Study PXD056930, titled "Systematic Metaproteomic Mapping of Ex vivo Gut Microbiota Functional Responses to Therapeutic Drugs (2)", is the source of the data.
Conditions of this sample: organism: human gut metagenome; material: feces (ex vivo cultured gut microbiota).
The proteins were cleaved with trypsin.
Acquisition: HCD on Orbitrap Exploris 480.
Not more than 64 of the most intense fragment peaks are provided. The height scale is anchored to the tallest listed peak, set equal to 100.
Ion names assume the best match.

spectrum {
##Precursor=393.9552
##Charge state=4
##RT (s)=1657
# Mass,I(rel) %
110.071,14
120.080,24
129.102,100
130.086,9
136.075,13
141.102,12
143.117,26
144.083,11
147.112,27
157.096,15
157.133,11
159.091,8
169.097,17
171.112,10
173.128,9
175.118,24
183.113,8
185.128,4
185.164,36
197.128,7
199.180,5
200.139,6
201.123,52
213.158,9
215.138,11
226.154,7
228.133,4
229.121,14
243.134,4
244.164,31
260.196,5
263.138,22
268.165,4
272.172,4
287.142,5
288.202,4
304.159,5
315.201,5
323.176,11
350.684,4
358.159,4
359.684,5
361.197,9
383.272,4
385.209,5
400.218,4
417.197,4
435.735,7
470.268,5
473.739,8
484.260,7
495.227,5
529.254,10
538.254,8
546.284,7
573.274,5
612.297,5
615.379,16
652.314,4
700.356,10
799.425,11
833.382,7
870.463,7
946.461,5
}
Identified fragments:
147.11  y1
244.16  y2
315.20  y3
359.68  y6^2+
833.38  y7
417.20  y7^2+
946.46  y8
473.74  y8^2+
538.25  y9^2+
652.31  y11^2+
157.10  b2
385.21  b4
130.09  y1-NH3
226.15  y2-H2O
700.36  y6-H2O
529.25  y9-H2O^2+
129.10  a2
358.16  int DIE
110.07  imm H
Best hit: GVIDIELDHEHAPK [very strong, 99%]
Modified residues: none
Monoisotopic mass: 1571.7944 Da
Explained intensity: 37%
Backbone bonds with an ion: 10 of 13
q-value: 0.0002
Neutral mass: 1571.792 Da